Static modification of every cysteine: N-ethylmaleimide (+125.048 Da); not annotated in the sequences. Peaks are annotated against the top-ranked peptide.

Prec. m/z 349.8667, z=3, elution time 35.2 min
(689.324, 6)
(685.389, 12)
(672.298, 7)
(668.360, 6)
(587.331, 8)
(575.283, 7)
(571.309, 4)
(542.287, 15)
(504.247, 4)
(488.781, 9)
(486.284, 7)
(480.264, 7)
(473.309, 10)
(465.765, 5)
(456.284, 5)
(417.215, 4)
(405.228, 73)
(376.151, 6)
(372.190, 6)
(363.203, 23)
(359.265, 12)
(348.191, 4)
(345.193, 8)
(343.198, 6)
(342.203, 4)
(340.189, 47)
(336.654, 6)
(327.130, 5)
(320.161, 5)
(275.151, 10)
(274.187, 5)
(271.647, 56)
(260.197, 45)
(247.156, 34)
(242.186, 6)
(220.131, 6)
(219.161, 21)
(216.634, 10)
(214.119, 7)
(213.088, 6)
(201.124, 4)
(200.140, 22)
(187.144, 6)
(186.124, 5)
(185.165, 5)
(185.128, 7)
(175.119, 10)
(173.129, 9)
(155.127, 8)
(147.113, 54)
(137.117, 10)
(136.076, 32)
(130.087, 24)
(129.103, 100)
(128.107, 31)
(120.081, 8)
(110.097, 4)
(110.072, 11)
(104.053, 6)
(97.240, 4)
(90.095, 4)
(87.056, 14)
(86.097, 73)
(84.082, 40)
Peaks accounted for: 147.113: y_1; 260.197: y_2; 359.265: y_3; 473.309: y_4; 685.389: y_6; 343.198: y_6++; 488.781: y_8++; 200.140: b_2; 363.203: b_3; 575.283: b_5; 689.324: b_6; 129.103: y_1-H2O; 130.087: y_1-NH3; 242.186: y_2-H2O; 456.284: y_4-NH3; 571.309: y_5-NH3; 668.360: y_6-NH3; 480.264: y_8-NH3++; 345.193: b_3-H2O; 672.298: b_6-NH3; 336.654: b_6-NH3++; 327.130: internal PDN; 376.151: internal YPD; 504.247: internal KYPD; 84.082: imm. K-NH3; 86.097: imm. L/I; 87.056: imm. N; 136.076: imm. Y
Sequences that fit: {"AKYPDNVLK": 0.99}
PTMs: none; Calculated monoisotopic mass: 1046.5760 Da; Explained intensity: 54%; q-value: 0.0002; Residues whose order the peaks leave open: P4-D5

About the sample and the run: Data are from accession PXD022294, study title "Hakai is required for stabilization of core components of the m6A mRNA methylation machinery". Biological source: Drosophila melanogaster. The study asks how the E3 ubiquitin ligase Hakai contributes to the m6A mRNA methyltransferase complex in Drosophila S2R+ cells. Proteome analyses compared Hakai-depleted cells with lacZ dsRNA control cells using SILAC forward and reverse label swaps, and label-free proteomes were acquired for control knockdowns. The sample: strain: S2R+; material: cells; silac mix: Hakai knockdown (heavy) vs lacZ control knockdown (light), forward. Digest: trypsin. Instrument = Q Exactive Plus; fragmentation = HCD.